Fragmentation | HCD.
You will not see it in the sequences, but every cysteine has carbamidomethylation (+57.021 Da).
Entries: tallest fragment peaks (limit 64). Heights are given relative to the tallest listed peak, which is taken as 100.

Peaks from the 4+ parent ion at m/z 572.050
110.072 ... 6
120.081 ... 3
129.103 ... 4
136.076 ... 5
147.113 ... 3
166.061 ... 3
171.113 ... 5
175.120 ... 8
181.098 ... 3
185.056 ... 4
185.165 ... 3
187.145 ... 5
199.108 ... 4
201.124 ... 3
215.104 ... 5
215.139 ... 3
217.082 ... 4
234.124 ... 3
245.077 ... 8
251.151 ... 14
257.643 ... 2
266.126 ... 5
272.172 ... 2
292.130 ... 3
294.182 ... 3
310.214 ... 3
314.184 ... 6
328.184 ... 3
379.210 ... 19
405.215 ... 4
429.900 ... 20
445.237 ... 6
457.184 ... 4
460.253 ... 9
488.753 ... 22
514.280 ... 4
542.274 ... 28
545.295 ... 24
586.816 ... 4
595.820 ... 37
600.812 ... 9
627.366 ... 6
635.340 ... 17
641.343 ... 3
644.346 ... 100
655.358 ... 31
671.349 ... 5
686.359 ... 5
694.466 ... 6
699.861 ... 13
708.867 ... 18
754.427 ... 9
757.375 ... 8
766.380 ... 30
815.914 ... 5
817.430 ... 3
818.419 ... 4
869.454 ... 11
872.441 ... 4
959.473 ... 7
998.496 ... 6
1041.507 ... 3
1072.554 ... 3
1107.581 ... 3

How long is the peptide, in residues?
A total of 19 residues.

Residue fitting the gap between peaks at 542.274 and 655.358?
Gap of 113.084 observed, consistent with residue mass 113.084 for leucine or isoleucine (L/I).

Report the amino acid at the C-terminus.
Residue: arginine (R).

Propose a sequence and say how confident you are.
IHQYLVDEPTLSWSRPSTR - very high

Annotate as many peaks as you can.
175.120 = y1, 460.253 = y4, 445.237 = y7++, 488.753 = y8++, 545.295 = y9++, 595.820 = y10++, 644.346 = y11++, 429.900 = y11+++, 708.867 = y12++, 766.380 = y13++, 815.914 = y14++, 251.151 = b2, 379.210 = b3, 542.274 = b4, 655.358 = b5, 328.184 = b5++, 754.427 = b6, 869.454 = b7, 998.496 = b8, 686.359 = y6-NH3, 959.473 = y8-NH3, 1072.554 = y9-NH3, 586.816 = y10-H2O++, 635.340 = y11-H2O++, 699.861 = y12-H2O++, 757.375 = y13-H2O++, 514.280 = a4, 627.366 = a5, 171.113 = PT-CO internal, 181.098 = PT-H2O internal, 187.145 = TL-CO internal, 199.108 = PT internal, 201.124 = LS internal, 215.104 = VD internal, 215.139 = TL internal, 217.082 = DE-CO internal, 245.077 = DE internal, 266.126 = HQ internal, 292.130 = QY internal, 405.215 = QYL internal, 110.072 = H immonium, 136.076 = Y immonium

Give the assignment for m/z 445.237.
The annotation at m/z 445.237 is y7++, which stands for the last 7 residues (WSRPSTR), charge 2+.

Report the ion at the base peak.
It is y11++ at m/z 644.346: the last 11 residues (PTLSWSRPSTR), charge 2+.

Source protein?
STE20-related kinase adapter protein beta (STRADB, Q9C0K7), residues 27 to 45.